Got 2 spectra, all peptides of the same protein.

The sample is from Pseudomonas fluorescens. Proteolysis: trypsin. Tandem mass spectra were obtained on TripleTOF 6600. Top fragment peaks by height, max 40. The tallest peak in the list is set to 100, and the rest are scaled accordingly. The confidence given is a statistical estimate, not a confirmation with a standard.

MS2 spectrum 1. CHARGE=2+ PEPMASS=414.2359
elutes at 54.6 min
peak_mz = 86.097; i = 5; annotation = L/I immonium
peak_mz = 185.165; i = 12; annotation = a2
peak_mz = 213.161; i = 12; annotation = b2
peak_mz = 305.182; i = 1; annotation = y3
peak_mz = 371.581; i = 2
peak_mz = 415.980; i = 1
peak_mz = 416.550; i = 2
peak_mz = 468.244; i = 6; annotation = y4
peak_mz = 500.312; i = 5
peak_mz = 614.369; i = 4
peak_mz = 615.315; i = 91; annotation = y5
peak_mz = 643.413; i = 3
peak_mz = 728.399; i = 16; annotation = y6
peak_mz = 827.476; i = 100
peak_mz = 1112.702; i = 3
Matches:
1. VLFYTGK (prob. 99%)

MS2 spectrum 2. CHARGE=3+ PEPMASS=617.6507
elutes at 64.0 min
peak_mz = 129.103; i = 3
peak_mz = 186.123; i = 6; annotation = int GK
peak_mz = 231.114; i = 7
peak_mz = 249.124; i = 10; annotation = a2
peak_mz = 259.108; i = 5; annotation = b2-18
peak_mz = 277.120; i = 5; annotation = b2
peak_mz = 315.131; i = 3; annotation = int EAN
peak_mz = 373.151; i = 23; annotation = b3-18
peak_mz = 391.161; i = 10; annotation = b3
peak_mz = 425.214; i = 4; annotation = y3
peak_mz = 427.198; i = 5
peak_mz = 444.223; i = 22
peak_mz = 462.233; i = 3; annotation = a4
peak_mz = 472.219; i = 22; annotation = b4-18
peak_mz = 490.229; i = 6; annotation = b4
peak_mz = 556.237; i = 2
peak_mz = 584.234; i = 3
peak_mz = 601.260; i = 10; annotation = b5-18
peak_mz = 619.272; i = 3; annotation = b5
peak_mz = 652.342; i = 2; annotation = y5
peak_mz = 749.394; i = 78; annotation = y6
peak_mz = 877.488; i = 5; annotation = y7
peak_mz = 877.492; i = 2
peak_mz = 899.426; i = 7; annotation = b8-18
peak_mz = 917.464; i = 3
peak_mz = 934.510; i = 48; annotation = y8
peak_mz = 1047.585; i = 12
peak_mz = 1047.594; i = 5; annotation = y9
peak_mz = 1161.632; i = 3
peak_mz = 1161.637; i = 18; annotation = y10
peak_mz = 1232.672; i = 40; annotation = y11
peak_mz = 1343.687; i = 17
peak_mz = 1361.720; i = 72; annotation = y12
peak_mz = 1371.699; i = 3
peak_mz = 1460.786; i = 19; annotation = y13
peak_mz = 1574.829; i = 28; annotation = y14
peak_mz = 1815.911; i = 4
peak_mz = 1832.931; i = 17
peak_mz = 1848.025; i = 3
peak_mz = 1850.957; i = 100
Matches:
1. EFNVEANIGKPQVSYR (prob. 99%)

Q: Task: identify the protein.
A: Elongation factor G (fusA, Q3K5Y5).

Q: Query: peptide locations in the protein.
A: VLFYTGK (30-36), EFNVEANIGKPQVSYR (477-492).

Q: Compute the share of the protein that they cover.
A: 3%, that is 23 of 701 residues.